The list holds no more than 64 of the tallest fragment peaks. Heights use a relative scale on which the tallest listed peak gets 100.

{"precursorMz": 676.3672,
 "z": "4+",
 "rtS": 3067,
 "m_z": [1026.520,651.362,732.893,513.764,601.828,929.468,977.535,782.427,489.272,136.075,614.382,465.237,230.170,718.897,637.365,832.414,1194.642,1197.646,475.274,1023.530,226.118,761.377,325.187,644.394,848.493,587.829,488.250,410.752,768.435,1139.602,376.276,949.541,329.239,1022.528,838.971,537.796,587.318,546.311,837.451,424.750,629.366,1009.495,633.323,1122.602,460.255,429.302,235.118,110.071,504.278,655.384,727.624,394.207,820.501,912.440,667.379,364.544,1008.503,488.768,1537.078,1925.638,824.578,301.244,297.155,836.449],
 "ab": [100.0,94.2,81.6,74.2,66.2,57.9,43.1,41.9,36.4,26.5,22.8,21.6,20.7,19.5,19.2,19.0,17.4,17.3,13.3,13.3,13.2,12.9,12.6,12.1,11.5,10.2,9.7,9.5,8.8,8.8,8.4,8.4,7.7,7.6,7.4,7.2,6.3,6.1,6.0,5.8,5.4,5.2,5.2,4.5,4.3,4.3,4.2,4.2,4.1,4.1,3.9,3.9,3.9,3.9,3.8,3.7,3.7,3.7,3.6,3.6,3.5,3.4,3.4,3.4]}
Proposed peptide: AK(tmt)GQPHEPQVYVLPPAQEELSR - near certain, 99%
Calculated mass: 2701.4391 Da
Cleavages seen: 15 of 21
Ions assigned: 504.278 [y4] | 633.323 [y5] | 761.377 [y6] | 832.414 [y7] | 929.468 [y8] | 465.237 [y8++] | 1026.520 [y9] | 513.764 [y9++] | 1139.602 [y10] | 429.302 [b2] | 614.382 [b4] | 848.493 [b6] | 424.750 [b6++] | 977.535 [b7] | 489.272 [b7++] | 537.796 [b8++] | 601.828 [b9++] | 651.362 [b10++] | 732.893 [b11++] | 782.427 [b12++] | 838.971 [b13++] | 912.440 [y8-NH3] | 1008.503 [y9-H2O] | 1009.495 [y9-NH3] | 820.501 [a6] | 949.541 [a7] | 226.118 [int. QP] | 235.118 [int. PH] | 297.155 [int. PAQ] | 325.187 [int. PQV] | 394.207 [int. PPAQ] | 488.250 [int. PQVY] | 587.318 [int. PQVYV] | 110.071 [Imm-H] | 136.075 [Imm-Y] | 230.170 [whole tag]

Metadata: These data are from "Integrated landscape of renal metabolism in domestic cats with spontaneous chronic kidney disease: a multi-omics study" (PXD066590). Taxon: Felis catus. Recorded for this sample: material: kidney medulla. The protease here was trypsin. Note that the instrument was Orbitrap Fusion Lumos.